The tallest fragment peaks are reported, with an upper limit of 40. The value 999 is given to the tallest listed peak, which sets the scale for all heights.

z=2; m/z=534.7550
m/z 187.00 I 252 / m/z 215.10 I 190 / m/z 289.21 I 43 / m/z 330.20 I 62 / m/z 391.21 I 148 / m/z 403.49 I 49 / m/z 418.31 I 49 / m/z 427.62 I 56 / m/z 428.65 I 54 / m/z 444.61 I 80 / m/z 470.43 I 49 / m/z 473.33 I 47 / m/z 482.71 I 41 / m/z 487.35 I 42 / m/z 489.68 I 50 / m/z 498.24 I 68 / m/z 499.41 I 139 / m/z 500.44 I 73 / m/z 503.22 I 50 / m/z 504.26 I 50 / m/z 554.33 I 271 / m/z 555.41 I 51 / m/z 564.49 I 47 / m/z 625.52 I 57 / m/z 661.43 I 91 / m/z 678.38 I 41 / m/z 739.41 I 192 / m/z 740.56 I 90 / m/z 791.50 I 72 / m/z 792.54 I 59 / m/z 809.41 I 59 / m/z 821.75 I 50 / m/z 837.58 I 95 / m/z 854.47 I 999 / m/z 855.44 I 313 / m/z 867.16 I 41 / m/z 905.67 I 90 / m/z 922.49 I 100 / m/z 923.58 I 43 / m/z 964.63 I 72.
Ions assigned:
854.47 → y6
215.10 → b2 +VD
809.41 → b6
922.49 → b7 +L
791.50 → b6-H2O
855.44 → y6 isotope
923.58 → b7 isotope
First choice: VDEK[Acetyl]QS[Phospho]LK - 70%; else VDEKQS[Phospho]LK[Acetyl] - 20%

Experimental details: The sample analysed here came from Oryza sativa. The sample: strain: Zhonghua 11 (japonica); material: seedlings; extract: anti-FLAG immunoprecipitation, in-gel trypsin digest. Tandem mass spectra were obtained on LTQ Orbitrap Velos. Fragment tolerance: 0.5 m/z.